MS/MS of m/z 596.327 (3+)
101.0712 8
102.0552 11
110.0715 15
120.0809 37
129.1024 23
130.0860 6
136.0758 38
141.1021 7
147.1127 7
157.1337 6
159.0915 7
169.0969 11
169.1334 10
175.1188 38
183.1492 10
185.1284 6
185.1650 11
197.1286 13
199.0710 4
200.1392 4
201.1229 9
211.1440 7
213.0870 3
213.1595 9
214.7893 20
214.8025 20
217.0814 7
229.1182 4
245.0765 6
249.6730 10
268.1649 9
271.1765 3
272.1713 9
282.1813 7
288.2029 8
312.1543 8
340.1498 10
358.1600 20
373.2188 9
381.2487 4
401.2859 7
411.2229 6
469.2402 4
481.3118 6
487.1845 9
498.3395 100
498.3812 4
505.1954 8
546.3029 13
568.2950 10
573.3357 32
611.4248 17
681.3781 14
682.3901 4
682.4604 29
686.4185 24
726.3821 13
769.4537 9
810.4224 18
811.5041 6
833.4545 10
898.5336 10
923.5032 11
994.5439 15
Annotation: 175.1188 -> y1 +R, 288.2029 -> y2 +L, 401.2859 -> y3 +I, 498.3395 -> y4 +P, 249.6730 -> y4 2+, 611.4248 -> y5 +I, 682.4604 -> y6 +A, 811.5041 -> y7 +E, 898.5336 -> y8 +S, 213.1595 -> b2 +VL, 726.3821 -> b7, 271.1765 -> y2-NH3, 481.3118 -> y4-NH3, 185.1650 -> a2, 282.1813 -> internal AIP, 411.2229 -> internal EAIP, 101.0712 -> Imm-Q, 102.0552 -> Imm-E, 136.0758 -> Imm-Y
Putative peptide: VLAQQGEYSEAIPILR [0.99]
Mods: none
Formula: C80H131N21O25
Calculated mass: 1785.9625 Da
Cleavages seen: 10 of 15
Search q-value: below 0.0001
Protein match: Peptidyl-prolyl cis-trans isomerase FKBP8 (FKBP8, Q14318)
Location: 315-330
Neutral mass: 1785.959 Da
Residues the ladder does not order: V1-L2, A3-E7

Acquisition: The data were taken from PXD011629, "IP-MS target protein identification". Protease: trypsin. These are HCD spectra.